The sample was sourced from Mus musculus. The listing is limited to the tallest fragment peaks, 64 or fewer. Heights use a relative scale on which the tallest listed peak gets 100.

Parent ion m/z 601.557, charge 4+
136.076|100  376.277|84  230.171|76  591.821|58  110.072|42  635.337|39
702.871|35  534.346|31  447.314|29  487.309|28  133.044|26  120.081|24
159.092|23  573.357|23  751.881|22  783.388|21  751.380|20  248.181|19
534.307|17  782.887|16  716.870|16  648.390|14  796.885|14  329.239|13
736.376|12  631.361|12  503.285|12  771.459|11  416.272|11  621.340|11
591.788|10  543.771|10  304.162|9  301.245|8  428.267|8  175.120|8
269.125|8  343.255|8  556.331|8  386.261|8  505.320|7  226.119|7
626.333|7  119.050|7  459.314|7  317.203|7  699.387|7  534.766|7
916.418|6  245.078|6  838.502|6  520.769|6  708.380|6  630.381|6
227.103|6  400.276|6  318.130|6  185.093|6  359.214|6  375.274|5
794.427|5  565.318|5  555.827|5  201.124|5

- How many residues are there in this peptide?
  The peptide has 17 residues.

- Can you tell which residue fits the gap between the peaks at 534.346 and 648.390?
  The two peaks differ by 114.044; this matches asparagine (N), residue mass 114.043.

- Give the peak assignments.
  Imm-Y (136.076), y(1) (376.277), cleaved tag (230.171), b(9)++ (591.821), b(10)++ (635.337), y(3) (534.346), y(2) (447.314), Imm-C(cam) (133.044), b(8)++ (534.307), b(11)++ (716.870), y(4) (648.390), b(12)++ (796.885), y(4)-NH3 (631.361), b(6)++ (428.267), b(1) (343.255), b(10)-H2O++ (626.333), b(6)-NH3 (838.502), y(4)-H2O (630.381), b(2) (400.276), y(5)-NH3 (794.427)

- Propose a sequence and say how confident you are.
  (tmt)-LGLGERPN(deam)DSYC(cam)YNSAK(tmt)
Confidence: 99%